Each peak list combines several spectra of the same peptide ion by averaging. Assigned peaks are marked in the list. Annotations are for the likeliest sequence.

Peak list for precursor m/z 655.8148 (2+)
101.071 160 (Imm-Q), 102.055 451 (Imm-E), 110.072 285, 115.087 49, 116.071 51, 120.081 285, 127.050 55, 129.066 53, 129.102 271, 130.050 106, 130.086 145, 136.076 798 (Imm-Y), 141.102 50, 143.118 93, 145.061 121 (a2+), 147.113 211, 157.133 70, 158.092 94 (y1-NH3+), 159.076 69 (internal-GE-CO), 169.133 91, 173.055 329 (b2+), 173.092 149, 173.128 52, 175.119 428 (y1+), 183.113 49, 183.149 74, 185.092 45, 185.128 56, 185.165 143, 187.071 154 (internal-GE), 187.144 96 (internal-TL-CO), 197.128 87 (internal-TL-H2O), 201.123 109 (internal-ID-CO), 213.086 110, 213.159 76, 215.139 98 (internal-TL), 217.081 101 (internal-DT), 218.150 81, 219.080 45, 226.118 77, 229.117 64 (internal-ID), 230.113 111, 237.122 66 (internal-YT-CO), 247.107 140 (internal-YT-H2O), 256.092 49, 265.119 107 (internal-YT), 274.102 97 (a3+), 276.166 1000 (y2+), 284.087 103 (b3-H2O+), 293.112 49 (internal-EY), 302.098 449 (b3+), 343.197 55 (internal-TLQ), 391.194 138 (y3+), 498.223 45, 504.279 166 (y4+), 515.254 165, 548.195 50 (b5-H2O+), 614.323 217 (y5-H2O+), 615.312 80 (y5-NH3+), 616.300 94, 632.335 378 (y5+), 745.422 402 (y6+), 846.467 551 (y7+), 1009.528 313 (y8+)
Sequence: DGEYTLQIDTR
Posterior probability: 99%
Runners-up: none close
Modified residues: none
Chemical formula: C55H87N15O22
Bond coverage: 9 of 10
Taxon: Escherichia coli
Order not fixed by the main ion series: D1-G2

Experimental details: Species of origin: Escherichia coli. Dissociation method: HCD.